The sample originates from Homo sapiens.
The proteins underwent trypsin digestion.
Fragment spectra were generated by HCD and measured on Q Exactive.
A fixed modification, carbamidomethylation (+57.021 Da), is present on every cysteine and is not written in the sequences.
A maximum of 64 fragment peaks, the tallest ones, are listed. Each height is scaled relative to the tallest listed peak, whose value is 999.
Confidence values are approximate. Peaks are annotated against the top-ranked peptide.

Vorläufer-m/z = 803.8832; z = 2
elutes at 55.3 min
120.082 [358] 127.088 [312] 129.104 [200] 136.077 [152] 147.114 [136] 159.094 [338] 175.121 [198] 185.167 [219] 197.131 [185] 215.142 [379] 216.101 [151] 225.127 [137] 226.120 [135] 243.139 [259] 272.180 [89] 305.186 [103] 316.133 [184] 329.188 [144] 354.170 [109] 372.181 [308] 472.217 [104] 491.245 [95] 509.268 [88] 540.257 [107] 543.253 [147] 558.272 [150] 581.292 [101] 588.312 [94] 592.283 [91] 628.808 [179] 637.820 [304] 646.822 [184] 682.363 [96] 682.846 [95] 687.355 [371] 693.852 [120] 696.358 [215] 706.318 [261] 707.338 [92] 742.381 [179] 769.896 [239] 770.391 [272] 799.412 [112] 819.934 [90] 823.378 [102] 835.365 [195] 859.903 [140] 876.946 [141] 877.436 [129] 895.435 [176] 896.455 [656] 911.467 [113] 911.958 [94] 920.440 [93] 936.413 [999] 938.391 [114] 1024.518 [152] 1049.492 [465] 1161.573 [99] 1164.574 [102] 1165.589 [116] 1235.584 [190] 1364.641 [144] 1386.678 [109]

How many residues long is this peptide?
The peptide has 12 residues.

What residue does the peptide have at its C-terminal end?
That is arginine (R).

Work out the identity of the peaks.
{"y1": 175.121, "y3": 472.217, "y4": 543.253, "y5": 706.318, "y6": 835.365, "y7": 936.413, "y8": 1049.492, "y9": 1235.584, "y10": 1364.641, "b2": 243.139, "b3": 372.181, "b4": 558.272, "b2-18": 225.127, "b3-18": 354.170, "b4-18": 540.257, "a2": 215.142, "Y immonium": 136.077, "W immonium": 159.094}

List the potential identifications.
EIEWITEYACHR
Certainty: high